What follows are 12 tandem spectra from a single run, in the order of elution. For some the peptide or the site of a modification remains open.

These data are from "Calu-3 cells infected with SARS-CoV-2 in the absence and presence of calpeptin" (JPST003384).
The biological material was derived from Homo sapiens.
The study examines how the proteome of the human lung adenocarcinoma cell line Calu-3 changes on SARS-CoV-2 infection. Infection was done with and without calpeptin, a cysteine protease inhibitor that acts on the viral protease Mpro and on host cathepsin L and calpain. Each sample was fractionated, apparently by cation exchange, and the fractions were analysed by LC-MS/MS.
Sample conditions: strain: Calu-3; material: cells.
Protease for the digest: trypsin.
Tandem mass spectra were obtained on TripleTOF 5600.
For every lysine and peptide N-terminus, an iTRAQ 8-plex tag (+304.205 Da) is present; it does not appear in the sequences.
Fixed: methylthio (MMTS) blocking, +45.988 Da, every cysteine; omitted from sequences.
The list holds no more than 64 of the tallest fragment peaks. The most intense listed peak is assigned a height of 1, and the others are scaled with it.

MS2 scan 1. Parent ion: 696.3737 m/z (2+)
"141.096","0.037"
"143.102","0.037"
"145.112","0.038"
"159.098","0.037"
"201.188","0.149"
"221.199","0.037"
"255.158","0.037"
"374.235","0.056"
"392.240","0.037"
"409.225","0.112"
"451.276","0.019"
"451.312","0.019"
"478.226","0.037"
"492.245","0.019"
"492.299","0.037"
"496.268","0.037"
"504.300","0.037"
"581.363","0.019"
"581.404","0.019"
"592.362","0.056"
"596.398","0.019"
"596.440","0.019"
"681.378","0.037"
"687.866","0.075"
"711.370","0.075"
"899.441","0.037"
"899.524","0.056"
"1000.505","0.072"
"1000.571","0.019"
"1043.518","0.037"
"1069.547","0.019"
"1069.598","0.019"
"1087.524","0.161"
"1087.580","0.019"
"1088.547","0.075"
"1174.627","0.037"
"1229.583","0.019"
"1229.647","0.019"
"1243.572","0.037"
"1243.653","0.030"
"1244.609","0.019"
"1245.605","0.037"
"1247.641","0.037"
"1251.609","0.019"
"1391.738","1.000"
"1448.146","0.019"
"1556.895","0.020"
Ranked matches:
1) STSTPTSPGPR	0.25
2) something else	0.75
Annotated peaks: b1 = 392.240, y4-NH3 = 409.225, y10-NH3++ = 492.245, b4 = 681.378, p-NH3++ = 687.866, y7 = 711.370, y9 = 899.441, y10 = 1000.505

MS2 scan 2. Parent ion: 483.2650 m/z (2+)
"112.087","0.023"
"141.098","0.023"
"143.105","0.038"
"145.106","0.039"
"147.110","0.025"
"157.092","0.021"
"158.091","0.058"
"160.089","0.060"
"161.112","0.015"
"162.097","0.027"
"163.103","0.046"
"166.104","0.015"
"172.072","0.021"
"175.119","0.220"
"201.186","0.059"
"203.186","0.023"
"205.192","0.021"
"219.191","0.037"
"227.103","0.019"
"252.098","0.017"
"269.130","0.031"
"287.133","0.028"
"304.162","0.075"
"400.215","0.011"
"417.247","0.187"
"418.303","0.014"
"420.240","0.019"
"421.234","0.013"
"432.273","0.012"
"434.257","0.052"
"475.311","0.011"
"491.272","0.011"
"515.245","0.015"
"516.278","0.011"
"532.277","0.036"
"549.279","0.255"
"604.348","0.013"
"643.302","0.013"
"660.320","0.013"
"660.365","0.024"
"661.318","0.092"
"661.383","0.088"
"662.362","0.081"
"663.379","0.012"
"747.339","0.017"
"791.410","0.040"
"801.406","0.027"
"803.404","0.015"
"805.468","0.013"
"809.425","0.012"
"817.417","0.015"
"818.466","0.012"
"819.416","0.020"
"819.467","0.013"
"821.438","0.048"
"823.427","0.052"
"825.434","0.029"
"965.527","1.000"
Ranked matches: not identified

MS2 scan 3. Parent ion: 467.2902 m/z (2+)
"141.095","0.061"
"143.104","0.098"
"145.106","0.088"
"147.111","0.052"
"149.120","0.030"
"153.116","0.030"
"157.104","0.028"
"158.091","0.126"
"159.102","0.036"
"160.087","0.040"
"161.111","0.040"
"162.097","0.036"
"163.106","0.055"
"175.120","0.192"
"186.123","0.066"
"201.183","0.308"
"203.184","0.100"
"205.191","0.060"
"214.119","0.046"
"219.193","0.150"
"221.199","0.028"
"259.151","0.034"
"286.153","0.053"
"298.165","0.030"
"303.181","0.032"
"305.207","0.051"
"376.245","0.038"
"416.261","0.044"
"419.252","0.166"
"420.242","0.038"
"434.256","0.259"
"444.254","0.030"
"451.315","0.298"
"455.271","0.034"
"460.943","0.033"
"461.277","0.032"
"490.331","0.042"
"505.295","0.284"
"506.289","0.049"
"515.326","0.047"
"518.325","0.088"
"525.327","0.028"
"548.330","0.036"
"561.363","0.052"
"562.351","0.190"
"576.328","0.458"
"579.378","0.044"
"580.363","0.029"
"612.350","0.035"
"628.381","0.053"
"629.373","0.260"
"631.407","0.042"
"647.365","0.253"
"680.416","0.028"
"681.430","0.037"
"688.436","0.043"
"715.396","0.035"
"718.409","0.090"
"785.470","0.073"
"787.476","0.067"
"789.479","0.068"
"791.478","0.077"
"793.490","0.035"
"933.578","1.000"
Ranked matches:
1) AAAAVAR	0.35
2) something else	0.65
Annotated peaks: y1-NH3 = 158.091, y1 = 175.120, b1 = 376.245, y4 = 416.261, a3 = 490.331, b3 = 518.325, b5 = 688.436, p = 933.578

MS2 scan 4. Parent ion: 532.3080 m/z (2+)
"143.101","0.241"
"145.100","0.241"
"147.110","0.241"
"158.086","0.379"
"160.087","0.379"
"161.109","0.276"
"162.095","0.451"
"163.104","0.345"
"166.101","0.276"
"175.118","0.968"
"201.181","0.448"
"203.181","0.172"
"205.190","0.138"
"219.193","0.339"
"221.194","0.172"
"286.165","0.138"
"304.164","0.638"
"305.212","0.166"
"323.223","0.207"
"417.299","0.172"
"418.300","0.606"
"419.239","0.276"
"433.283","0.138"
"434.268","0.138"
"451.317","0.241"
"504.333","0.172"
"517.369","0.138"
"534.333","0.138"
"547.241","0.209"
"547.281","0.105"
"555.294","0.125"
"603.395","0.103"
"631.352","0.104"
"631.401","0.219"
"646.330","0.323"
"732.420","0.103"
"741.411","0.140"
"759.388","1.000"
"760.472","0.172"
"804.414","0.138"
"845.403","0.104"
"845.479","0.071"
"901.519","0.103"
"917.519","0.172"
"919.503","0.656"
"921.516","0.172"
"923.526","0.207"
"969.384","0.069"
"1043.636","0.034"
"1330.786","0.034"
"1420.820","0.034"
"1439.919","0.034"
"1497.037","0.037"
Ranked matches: not identified

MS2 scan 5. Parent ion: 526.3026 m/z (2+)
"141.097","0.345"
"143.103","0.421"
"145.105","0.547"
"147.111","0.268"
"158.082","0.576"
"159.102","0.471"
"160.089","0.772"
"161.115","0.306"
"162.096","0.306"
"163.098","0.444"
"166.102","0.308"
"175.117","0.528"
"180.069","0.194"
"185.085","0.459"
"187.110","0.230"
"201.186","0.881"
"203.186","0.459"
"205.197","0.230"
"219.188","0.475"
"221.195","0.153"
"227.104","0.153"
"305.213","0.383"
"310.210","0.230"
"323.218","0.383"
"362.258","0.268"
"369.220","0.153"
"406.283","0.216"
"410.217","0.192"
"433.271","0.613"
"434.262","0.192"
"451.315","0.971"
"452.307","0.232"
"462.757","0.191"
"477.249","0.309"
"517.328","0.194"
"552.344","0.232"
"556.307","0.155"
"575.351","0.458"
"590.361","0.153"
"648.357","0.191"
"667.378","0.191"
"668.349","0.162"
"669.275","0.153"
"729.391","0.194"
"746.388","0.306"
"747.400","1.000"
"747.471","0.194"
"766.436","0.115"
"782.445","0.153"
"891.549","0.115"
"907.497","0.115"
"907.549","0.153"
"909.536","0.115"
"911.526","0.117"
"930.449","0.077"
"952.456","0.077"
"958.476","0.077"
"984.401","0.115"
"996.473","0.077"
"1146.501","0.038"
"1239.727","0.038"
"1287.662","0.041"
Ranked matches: no peptide assigned

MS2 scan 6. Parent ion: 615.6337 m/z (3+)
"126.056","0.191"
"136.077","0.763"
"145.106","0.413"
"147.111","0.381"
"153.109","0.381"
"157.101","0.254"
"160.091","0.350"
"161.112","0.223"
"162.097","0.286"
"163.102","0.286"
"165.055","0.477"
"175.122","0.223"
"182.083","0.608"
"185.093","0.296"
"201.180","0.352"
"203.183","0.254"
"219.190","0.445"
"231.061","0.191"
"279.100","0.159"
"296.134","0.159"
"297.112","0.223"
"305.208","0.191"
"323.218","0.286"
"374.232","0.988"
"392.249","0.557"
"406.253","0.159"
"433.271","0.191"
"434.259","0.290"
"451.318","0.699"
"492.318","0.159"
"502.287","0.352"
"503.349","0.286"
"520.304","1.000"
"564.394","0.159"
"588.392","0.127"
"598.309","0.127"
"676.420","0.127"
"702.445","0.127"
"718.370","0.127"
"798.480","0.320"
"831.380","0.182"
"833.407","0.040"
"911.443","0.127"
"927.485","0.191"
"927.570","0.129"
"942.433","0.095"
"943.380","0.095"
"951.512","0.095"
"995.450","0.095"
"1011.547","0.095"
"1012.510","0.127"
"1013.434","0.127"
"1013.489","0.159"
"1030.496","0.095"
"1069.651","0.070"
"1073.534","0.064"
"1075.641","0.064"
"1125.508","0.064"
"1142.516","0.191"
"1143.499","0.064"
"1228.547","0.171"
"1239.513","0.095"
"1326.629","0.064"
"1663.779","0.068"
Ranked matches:
1) SQPSETERLTDDY	0.65
2) something else	0.35
Annotated peaks: immonium Y = 136.077, y1 = 182.083, y2-H2O = 279.100, y2 = 297.112, b1 = 392.249, a2 = 492.318, b2 = 520.304, y8-NH3 = 995.450, y10 = 1228.547

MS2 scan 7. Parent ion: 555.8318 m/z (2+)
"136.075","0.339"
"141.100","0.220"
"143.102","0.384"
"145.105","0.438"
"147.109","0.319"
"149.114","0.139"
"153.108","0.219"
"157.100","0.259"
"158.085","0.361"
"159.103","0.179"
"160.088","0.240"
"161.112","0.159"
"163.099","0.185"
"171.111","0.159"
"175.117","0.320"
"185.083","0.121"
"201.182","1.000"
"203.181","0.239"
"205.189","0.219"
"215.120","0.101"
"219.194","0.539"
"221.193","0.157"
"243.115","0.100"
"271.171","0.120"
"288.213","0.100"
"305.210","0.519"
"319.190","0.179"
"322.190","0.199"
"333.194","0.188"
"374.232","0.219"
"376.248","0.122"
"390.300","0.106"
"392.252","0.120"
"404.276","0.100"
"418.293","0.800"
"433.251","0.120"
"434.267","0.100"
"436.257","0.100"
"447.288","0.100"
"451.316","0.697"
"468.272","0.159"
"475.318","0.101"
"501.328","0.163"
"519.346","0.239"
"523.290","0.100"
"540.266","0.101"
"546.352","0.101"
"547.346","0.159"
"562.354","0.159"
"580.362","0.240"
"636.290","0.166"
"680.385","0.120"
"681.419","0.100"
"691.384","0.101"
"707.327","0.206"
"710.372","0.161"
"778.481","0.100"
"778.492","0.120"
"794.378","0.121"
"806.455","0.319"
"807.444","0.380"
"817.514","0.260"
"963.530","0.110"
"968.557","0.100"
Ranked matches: unassigned

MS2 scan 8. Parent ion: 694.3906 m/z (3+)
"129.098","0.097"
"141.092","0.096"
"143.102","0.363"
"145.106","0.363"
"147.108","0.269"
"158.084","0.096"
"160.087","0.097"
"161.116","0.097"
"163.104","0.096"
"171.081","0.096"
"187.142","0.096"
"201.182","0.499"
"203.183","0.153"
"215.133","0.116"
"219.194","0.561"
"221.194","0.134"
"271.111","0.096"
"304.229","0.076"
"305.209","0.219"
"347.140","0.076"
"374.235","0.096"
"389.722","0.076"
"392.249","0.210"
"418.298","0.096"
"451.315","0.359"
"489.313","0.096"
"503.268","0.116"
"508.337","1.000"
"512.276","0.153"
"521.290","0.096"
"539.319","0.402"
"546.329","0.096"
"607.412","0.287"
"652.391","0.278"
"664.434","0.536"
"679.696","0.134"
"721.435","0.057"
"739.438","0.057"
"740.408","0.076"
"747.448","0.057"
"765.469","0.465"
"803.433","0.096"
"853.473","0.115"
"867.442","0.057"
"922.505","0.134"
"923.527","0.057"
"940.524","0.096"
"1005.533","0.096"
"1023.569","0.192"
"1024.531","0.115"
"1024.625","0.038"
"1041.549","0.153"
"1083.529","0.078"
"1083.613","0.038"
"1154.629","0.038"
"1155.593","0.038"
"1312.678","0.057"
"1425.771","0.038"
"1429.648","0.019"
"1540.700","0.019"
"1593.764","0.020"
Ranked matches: unidentified

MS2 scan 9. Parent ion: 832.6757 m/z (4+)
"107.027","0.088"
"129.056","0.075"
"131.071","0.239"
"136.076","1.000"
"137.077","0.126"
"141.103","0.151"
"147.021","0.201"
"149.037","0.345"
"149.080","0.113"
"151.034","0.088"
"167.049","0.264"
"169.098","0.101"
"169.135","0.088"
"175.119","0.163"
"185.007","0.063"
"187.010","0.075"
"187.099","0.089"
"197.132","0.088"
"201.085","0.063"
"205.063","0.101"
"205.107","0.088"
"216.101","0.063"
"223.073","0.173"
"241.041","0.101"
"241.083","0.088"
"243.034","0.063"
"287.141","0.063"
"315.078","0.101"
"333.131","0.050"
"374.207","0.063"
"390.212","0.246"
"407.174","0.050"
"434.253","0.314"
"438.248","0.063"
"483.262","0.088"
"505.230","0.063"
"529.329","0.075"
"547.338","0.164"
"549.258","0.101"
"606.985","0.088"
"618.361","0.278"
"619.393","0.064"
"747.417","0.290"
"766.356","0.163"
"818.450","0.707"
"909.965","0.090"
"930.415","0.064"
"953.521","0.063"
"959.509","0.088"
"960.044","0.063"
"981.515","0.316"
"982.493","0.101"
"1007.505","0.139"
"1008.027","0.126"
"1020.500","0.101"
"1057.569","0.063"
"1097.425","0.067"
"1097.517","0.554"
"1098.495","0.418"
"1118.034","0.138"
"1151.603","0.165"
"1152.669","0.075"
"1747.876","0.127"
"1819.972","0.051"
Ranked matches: no peptide assigned

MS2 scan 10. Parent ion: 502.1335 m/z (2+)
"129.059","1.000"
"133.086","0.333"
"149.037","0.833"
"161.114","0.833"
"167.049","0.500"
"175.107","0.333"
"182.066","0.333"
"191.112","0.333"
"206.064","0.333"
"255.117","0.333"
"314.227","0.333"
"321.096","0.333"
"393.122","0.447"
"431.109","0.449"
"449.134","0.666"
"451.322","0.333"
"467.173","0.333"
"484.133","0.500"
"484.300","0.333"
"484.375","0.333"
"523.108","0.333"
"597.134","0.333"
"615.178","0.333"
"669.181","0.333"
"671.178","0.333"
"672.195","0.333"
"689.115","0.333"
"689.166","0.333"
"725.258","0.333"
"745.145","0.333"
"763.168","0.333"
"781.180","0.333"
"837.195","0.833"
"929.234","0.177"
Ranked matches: unassigned

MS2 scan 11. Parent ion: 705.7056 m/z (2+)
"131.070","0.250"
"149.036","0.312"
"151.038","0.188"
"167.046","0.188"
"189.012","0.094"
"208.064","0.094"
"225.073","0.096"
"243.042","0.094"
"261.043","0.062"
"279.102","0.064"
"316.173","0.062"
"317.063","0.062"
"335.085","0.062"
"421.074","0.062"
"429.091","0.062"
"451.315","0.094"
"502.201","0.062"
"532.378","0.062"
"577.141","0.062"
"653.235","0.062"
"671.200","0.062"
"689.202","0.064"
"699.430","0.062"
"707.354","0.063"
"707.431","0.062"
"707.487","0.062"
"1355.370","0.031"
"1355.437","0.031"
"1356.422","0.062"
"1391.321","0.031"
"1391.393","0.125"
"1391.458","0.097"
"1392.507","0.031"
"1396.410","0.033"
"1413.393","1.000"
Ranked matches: unassigned

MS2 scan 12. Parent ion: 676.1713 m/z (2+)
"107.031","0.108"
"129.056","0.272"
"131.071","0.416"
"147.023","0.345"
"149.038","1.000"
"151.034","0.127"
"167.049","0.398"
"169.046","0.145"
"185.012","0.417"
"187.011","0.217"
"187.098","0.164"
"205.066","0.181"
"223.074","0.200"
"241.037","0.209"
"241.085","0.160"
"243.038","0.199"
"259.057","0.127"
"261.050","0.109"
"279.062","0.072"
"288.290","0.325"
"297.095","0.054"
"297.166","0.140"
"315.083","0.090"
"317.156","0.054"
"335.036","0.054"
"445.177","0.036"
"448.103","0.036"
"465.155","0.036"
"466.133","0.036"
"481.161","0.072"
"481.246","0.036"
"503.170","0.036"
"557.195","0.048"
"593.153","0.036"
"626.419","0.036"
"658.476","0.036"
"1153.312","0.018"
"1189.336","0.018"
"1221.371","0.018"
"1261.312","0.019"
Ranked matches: unknown